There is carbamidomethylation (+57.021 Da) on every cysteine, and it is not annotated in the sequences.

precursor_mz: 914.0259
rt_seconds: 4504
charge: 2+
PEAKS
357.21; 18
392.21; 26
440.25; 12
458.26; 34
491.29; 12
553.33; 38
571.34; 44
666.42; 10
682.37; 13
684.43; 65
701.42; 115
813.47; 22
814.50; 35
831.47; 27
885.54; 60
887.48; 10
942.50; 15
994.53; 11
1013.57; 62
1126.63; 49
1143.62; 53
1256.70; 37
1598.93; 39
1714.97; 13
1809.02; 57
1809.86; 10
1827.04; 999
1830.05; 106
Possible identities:
#1 IDKTIIEEAIPIVSGTK - 0.99
Modifications: none
Theoretical neutral mass: 1826.0401 Da
Matched intensity: 85%
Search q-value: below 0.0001
Observed mass: 1826.037 Da
Stretches of unproven order: I1-D2, P11-I12, S14-K17
Ions assigned: b3 = 357.21; y4 = 392.21; b4-H2O = 440.25; b4 = 458.26; y5 = 491.29; b5-H2O = 553.33; b5 = 571.34; b6-H2O = 666.42; b6 = 684.43; y7 = 701.42; b7 = 813.47; y8 = 814.50; y9 = 885.54; b8 = 942.50; b10 = 1126.63; y11 = 1143.62; y12 = 1256.70; y15 = 1598.93; precursor = 1827.04

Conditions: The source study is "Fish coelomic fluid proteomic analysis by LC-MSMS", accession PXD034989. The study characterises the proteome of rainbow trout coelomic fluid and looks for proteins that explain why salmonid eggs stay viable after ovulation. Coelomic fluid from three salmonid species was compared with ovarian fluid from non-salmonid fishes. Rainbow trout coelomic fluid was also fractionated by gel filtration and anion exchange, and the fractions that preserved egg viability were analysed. Whole fluids stacked on NuPAGE gel and in-gel trypsin digested; HPLC fractions digested in solution. nanoLC on Aurora C18 column with 120 min (fluids) or 40 min (fractions) gradient, timsTOF Pro PASEF DDA. Enzyme: trypsin. The experiment used timsTOF Pro as its mass spectrometer.